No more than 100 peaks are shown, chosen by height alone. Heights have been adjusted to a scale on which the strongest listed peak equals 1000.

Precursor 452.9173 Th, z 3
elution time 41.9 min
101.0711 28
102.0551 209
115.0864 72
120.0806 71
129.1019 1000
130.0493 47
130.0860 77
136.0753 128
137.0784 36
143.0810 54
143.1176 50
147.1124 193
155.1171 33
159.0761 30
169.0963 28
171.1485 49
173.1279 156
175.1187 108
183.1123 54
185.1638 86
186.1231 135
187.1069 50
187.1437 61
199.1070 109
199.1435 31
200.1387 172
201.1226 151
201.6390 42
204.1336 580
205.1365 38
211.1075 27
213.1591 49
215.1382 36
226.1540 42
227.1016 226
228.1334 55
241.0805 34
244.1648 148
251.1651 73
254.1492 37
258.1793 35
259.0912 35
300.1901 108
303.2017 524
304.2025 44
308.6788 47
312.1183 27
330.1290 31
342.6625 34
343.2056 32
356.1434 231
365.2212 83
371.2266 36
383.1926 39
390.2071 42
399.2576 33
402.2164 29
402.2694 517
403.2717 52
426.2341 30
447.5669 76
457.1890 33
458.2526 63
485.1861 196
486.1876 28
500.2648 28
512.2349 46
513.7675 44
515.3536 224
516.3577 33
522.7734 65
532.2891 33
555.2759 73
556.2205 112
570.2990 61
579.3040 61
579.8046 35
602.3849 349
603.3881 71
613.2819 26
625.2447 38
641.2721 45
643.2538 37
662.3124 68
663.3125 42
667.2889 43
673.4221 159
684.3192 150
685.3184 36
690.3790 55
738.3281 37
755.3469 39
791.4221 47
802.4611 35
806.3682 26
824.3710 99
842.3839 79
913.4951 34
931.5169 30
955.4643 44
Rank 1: AKPEEEASLVVGK
Certainty: 99%
Mods: none
Elemental formula: C59H101N15O21
Monoisotopic mass: 1355.7296 Da
Explained intensity: 77%
Backbone bonds with an ion: 10 of 12
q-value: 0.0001
Source protein: E1 ubiquitin-activating enzyme (AXG93_421s1070, A0A176VKI0)
Protein positions: 20-32
Residues the ladder does not order: A1-K2, P3-E4
Assigned peaks: y1-H2O = 129.10 | y2 = 204.13 | y3 = 303.20 | y4 = 402.27 | y6 = 602.38 | int PEE = 356.14 | int PE = 227.10 | y5 = 515.35 | immonium E = 102.06 | int PEEE = 485.19 | y1 = 147.11 | b2 = 200.14 | y7 = 673.42 | int SL-CO = 173.13 | int SL = 201.12 | b6 = 684.32 | y2-H2O = 186.12 | int PEEEA = 556.22 | int PE-CO = 199.11 | int SLV = 300.19 | b8-H2O = 824.37 | int LV-CO = 185.16 | b8 = 842.38 | y1-NH3 = 130.09 | b5 = 555.28 | y6+i = 603.39 | y11-H2O²⁺ = 570.30 | y11²⁺ = 579.30 | b2-NH3 = 183.11 | y4+i = 403.27 | y2-NH3 = 187.11 | int LV = 213.16 | int VV-CO = 171.15 | y3+i = 304.20 | b9 = 955.46 | b6-NH3 = 667.29 | int KP = 226.15 | y4²⁺ = 201.64 | y2+i = 205.14 | int PEEEAS = 643.25 | b7-NH3 = 738.33 | b6+i = 685.32 | int ASLV = 371.23 | y5²⁺ = 258.18 | y11²⁺+i = 579.80 | int EE = 259.09 | y8 = 802.46 | b6²⁺ = 342.66 | y9-H2O = 913.50 | int EE-H2O = 241.08 | y5+i = 516.36 | int SLVV = 399.26 | int EEA = 330.13 | int VV = 199.14 | int AS = 159.08 | b4 = 426.23 | int PEEE+i = 486.19 | int EEA-H2O = 312.12

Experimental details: The sample material stems from Marchantia polymorpha. Conditions of this sample: run type: fraction series; material: thallus with rhizoids; pooled conditions: Tak-1, Tak-2, Mpfer-1, Mpmri-1; extract: strong cation exchange fractionation; fraction: SCX fraction 6. The sample was digested using trypsin. Fragment spectra were generated by HCD and measured on Q Exactive Plus.